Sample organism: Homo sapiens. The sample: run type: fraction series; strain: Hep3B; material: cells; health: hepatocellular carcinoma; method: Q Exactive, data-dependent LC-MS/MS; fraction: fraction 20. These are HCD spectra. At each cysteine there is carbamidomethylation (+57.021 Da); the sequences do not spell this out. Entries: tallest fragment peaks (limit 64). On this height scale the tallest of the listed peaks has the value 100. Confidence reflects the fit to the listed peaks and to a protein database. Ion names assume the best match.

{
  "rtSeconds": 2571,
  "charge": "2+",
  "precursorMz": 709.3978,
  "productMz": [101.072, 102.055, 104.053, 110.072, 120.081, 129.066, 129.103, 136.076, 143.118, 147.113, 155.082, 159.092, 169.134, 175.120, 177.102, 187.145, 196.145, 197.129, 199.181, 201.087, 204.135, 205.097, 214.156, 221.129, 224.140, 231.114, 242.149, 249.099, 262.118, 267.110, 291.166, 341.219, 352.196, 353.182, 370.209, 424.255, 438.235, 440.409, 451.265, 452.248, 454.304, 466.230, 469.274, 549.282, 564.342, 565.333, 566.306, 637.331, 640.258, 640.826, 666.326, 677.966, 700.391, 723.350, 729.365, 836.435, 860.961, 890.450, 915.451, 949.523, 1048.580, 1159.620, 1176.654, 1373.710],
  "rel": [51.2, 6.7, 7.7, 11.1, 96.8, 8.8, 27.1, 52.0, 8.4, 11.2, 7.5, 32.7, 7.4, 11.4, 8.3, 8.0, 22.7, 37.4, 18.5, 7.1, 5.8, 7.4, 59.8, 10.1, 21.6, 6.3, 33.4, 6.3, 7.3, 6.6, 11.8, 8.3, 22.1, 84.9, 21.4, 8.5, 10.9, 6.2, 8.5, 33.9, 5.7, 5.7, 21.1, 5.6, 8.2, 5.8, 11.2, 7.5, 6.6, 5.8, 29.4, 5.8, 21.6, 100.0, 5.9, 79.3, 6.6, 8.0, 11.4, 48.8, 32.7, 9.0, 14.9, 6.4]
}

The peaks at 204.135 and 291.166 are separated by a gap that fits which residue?
Taking the difference yields 87.031, in agreement with serine (S), residue mass 87.032.

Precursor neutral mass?
1416.781 Da, found by subtracting 1.00728 from the m/z and multiplying the difference by 2.

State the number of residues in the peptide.
13 amino acid residues.

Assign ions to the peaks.
147.113 (y1 +K), 204.135 (y2 +G), 291.166 (y3 +S), 438.235 (y4 +F), 666.326 (y6 +PM), 723.350 (y7 +G), 836.435 (y8 +L), 949.523 (y9 +I), 1048.580 (y10 +V), 1176.654 (y11 +Q), 242.149 (b2 +QI), 370.209 (b3 +Q), 469.274 (b4 +V), 129.103 (y1-H2O), 1159.620 (y11-NH3), 224.140 (b2-H2O), 352.196 (b3-H2O), 353.182 (b3-NH3), 451.265 (b4-H2O), 452.248 (b4-NH3), 564.342 (b5-H2O), 565.333 (b5-NH3), 101.072 (a1), 214.156 (a2), 700.391 (p-H2O 2+), 155.082 (internal GP), 341.219 (internal IQV), 454.304 (internal IQVI), 104.053 (immonium M), 120.081 (immonium F)

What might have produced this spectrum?
* QIQVILGPMFSGK (99%)

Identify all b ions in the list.
b2, b3 and b4.

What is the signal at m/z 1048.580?
m/z 1048.580 is due to y10, that is, the last 10 residues (VILGPMFSGK), charge 1+.

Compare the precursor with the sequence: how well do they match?
The error is +0.8 ppm relative to the theoretical m/z of 709.3972.